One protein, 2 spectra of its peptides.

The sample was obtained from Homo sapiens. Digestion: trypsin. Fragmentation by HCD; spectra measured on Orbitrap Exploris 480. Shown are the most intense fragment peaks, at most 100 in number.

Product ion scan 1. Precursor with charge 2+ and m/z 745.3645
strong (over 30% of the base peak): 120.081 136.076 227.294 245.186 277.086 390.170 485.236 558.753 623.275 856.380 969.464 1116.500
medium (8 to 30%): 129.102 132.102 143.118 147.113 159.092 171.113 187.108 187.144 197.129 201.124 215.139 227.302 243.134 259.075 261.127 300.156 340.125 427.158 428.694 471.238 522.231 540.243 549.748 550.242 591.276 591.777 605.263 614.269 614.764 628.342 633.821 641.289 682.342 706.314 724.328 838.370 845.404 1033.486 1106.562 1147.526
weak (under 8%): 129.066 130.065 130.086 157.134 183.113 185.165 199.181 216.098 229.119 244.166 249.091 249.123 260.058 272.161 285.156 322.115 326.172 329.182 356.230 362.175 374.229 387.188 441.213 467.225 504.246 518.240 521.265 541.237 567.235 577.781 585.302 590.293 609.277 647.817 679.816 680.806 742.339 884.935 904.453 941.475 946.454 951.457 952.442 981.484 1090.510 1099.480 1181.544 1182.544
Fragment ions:
mz,ion
132.102,y1+
245.186,y2+
374.229,y3+
521.265,y4+
340.125,b3+
427.158,b4+
540.243,b5+
641.289,b6+
742.339,b7+
856.380,b8+
428.694,b8++
969.464,b9+
485.236,b9++
1116.500,b10+
558.753,b10++
623.275,b11++
679.816,b12++
322.115,b3-H2O+
522.231,b5-H2O+
724.328,b7-H2O+
838.370,b8-H2O+
951.457,b9-H2O+
952.442,b9-NH3+
1099.480,b10-NH3+
549.748,b10-H2O++
550.242,b10-NH3++
1181.544,b11-CH4SO+
614.269,b11-H2O++
614.764,b11-NH3++
941.475,a9+
183.113,internal SL-H2O
187.144,internal LT-CO
197.129,internal LT-H2O
201.124,internal SL
215.139,internal LT
216.098,internal TN
243.134,internal EI
249.091,internal M(ox)E-CO
259.075,internal M(ox)E-H2O
261.127,internal IM(ox)
277.086,internal M(ox)E
329.182,internal TNI
390.170,internal IM(ox)E
1182.544,b11-CH4SO+ 13C
Proposed peptides:
#1 DSHSLTTNIM(ox)EIL	almost certain

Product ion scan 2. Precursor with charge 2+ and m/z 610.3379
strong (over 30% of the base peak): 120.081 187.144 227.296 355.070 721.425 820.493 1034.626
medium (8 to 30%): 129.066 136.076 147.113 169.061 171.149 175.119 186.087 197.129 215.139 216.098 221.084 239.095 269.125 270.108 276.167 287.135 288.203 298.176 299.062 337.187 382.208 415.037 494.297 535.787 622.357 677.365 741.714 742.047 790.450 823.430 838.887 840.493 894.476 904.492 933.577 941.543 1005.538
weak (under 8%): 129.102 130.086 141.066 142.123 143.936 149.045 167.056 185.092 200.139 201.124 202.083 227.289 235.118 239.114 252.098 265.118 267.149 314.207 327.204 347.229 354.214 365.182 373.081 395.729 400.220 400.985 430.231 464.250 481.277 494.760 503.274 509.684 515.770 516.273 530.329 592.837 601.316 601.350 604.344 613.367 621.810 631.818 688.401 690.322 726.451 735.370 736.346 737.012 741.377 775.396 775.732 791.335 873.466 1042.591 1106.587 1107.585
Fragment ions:
mz,ion
175.119,y1+
288.203,y2+
530.329,y4+
677.365,y5+
790.450,y6+
395.729,y6++
904.492,y7+
1005.538,y8+
503.274,y8++
1106.587,y9+
215.139,b2+
430.231,b4+
613.367,y5-CH4SO+
726.451,y6-CH4SO+
840.493,y7-CH4SO+
941.543,y8-CH4SO+
494.760,y8-NH3++
1042.591,y9-CH4SO+
197.129,b2-H2O+
298.176,b3-H2O+
187.144,a2+
1107.585,y9+ 13C
Proposed peptides:
#1 LTTNIM(ox)EILR	almost certain

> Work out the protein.
Fibrinogen alpha chain (FGA, P02671).

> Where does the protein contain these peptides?
DSHSLTTNIMEIL (101-113), LTTNIMEILR (105-114).

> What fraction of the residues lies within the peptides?
14 of 866 amino acid residues (2%).